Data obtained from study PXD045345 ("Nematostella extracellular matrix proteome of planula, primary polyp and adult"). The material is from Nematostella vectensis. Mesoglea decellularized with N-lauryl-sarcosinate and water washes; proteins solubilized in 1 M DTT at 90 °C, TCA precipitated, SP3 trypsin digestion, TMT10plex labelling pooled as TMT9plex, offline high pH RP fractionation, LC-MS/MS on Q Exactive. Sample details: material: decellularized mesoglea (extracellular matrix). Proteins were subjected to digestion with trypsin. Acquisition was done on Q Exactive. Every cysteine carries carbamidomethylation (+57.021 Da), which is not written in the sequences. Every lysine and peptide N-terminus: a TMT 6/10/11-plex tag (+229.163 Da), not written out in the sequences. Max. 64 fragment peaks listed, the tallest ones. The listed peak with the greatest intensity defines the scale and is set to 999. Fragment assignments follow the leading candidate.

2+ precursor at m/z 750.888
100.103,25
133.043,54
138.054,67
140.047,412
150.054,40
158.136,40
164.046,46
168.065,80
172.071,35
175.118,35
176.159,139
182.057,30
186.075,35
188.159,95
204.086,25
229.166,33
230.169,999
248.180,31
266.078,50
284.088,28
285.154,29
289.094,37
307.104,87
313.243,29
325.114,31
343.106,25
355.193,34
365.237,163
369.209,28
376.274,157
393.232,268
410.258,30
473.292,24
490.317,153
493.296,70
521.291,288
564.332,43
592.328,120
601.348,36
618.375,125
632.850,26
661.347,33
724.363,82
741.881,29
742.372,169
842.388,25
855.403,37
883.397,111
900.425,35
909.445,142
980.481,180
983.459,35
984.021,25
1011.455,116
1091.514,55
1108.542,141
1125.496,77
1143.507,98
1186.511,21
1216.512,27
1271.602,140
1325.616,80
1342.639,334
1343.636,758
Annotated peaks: y1 +K at 376.27, y2 +N at 490.32, y3 +Q at 618.38, y5 +CM at 909.45, y6 +A at 980.48, y7 +Q at 1108.54, b1 +Y at 393.23, b2 +Q at 521.29, b3 +A at 592.33, b5 +CM at 883.40, b6 +Q at 1011.46, b7 +N at 1125.50, y2-NH3 at 473.29, y3-NH3 at 601.35, y7-NH3 at 1091.51, a1 at 365.24, a2 at 493.30, a3 at 564.33, a5 at 855.40, a6 at 983.46, parent-H2O++ at 741.88, parent-NH3++ at 742.37, imm. C(cam) at 133.04, whole tag at 230.17
Peptide call: YQACMQNK, 99%
Chemical formula: C58[13C]8H107N15[15N]2O18S2
Monoisotopic mass: 1499.7631 Da
Intensity explained: 52%
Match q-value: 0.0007
Organism: Nematostella vectensis